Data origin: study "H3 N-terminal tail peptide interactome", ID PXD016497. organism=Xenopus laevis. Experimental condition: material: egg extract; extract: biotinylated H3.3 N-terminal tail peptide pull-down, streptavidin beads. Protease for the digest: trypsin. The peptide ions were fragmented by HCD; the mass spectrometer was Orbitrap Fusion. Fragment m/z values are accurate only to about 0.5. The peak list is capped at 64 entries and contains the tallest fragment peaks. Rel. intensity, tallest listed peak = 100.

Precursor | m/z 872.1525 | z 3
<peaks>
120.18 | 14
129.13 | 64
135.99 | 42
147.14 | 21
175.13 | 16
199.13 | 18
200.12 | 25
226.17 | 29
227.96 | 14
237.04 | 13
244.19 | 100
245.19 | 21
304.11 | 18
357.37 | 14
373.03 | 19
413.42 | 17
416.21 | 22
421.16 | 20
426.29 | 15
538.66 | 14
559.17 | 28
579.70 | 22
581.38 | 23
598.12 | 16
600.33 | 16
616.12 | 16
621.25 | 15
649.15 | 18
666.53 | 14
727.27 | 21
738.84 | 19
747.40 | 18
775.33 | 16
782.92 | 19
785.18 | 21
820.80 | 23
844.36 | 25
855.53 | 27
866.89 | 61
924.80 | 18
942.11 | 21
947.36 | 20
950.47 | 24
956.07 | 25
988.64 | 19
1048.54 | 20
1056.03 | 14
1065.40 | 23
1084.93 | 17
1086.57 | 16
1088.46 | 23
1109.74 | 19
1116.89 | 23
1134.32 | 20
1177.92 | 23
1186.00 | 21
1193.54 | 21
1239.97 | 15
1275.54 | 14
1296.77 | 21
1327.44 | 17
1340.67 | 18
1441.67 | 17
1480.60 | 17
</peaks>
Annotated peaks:
ion	m/z
y2+	244.19
y1-H2O+	129.13
y2-H2O+	226.17
b2+	200.12
y5-H2O+	581.38
y1+	147.14
b17-H2O++	942.11
y11+	1296.77
b4-NH3+	421.16
y11++	649.15
y10++	600.33
y3+	357.37
Call: QATHLINALIKDPDKEIDELIPK
Match confidence: fairly confident
Alternative assignments: none found
Chemical formula: C117H196N30O37 | Theoretical neutral mass: 2613.4378 Da | Error: -0.8 ppm | Explained intensity: 26% | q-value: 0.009 | Neutral mass: 2613.436 Da | Order not shown by the fragments: Q1-A2, T3-D12, D14-L20